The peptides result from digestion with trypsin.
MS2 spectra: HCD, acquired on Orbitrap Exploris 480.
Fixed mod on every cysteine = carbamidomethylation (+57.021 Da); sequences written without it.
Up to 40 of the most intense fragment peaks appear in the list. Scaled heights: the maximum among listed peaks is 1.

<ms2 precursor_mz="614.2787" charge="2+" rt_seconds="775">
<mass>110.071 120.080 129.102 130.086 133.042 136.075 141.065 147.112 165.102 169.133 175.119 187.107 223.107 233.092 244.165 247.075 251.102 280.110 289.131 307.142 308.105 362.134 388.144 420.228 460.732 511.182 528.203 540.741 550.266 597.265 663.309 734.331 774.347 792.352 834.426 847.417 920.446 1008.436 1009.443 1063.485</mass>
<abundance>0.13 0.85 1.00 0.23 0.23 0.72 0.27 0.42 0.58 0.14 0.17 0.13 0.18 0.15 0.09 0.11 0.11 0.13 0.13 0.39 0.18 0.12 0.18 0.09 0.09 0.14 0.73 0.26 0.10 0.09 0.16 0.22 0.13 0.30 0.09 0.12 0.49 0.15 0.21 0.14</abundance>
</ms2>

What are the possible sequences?
  FCKENELCK (confidence 0.99)

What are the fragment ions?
[(120.080, "imm(F)"), (129.102, "y1-18"), (130.086, "y1-17"), (133.042, "imm(C(cam))"), (147.112, "y1"), (280.110, "a2"), (289.131, "y2-18"), (307.142, "y2"), (308.105, "b2"), (420.228, "y3"), (540.741, "y8(2+)"), (663.309, "y5"), (774.347, "y6-18"), (792.352, "y6"), (920.446, "y7")]

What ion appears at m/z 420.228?
What appears at m/z 420.228 is y3, namely the last 3 residues (LCK), charge 1+.

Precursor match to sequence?
From the calculated m/z, 614.2785, an error of +0.4 ppm follows.